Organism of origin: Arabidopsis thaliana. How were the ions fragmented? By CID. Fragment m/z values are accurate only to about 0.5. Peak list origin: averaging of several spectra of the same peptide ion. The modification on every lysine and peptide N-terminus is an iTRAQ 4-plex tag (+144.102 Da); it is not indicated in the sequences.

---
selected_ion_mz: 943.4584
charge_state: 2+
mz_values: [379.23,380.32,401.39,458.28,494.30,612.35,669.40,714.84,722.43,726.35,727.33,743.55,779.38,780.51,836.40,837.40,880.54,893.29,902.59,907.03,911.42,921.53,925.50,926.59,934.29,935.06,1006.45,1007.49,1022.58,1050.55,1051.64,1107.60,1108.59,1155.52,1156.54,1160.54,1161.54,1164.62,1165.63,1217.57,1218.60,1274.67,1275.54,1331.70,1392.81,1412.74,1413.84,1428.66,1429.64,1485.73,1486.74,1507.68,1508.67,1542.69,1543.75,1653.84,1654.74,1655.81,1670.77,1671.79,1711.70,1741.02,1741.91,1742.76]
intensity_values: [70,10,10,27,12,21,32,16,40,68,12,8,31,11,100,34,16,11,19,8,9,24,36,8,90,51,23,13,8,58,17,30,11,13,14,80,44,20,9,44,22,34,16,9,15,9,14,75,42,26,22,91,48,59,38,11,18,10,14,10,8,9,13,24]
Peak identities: y3 = 379.23; y4 = 494.30; y6 = 722.43; y7 = 779.38; y8 = 836.40; y10 = 1006.45; y12 = 1160.54; y13 = 1217.57; y14 = 1274.67; y15 = 1331.70; y16 = 1428.66; y16^2 = 714.84; y17 = 1485.73; y17^2 = 743.55; y18 = 1542.69; y19 = 1670.77; b3 = 401.39; b4 = 458.28; b6 = 612.35; b7 = 669.40; b8 = 726.35; b10 = 880.54; b12 = 1050.55; b13 = 1107.60; b14 = 1164.62; b16 = 1392.81; b17 = 1507.68; b18 = 1654.74; b19 = 1711.70; y19-17 = 1653.84; a12 = 1022.58; precursor-18^2 = 934.29; y3+i = 380.32; b8+i = 727.33; y7+i = 780.51; y8+i = 837.40; y10+i = 1007.49; b12+i = 1051.64; b13+i = 1108.59; y12+i = 1161.54; b14+i = 1165.63; y13+i = 1218.60; y14+i = 1275.54; y16+i = 1429.64; y17+i = 1486.74; b17+i = 1508.67; y18+i = 1543.75; b18+i = 1655.81; y19+i = 1671.79
Likeliest peptide: AQGGPGGGPGGLGGPMDFGR (confidence 0.99)
Matched intensity: 85%; Bond coverage: 16 of 19; Protein: ATP-dependent zinc metalloprotease FTSH 1, chloroplastic (FTSH1, Q39102)